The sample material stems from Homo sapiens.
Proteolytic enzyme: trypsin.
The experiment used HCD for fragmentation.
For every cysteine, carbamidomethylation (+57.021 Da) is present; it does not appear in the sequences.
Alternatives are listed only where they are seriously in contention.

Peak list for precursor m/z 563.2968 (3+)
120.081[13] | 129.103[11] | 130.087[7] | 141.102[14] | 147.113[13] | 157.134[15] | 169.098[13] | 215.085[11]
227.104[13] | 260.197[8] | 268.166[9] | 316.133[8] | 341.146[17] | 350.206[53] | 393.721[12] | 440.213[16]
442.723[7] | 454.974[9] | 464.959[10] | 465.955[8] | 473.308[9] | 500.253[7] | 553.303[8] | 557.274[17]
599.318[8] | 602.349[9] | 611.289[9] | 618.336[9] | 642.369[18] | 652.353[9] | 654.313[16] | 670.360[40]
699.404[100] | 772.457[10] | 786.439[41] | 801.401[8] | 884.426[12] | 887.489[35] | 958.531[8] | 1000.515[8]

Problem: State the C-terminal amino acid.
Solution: Lysine (K).

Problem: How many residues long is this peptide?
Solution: 16 residues in total.

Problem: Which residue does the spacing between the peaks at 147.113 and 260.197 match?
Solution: Taking the difference yields 113.084, in agreement with leucine or isoleucine (L/I), residue mass 113.084.

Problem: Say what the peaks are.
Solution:
- y1 +K, 147.113
- y2 +L, 260.197
- y4 +NV, 473.308
- y5 +E, 602.349
- y6 +P, 699.404
- y6^2+, 350.206
- y7 +S, 786.439
- y7^2+, 393.721
- y8 +T, 887.489
- b2 +AP, 169.098
- b5 +SML, 500.253
- b6 +G, 557.274
- b7 +L, 670.360
- b8 +M, 801.401
- y1-H2O, 129.103
- y1-NH3, 130.087
- y9-H2O, 1000.515
- b7-H2O, 652.353
- a2, 141.102
- a7, 642.369
- internal PE, 227.104
- internal PSM, 316.133
- internal PEN, 341.146
- internal PENV, 440.213
- internal PENVL, 553.303

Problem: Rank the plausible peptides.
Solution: {"APSMLGLMTSPENVLK": 0.99}

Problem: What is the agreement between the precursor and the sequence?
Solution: The calculated m/z comes out at 563.2968, for an error of +0.1 ppm.

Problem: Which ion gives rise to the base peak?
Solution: The signal at m/z 699.404 is annotated y6: the last 6 residues (PENVLK), charge 1+.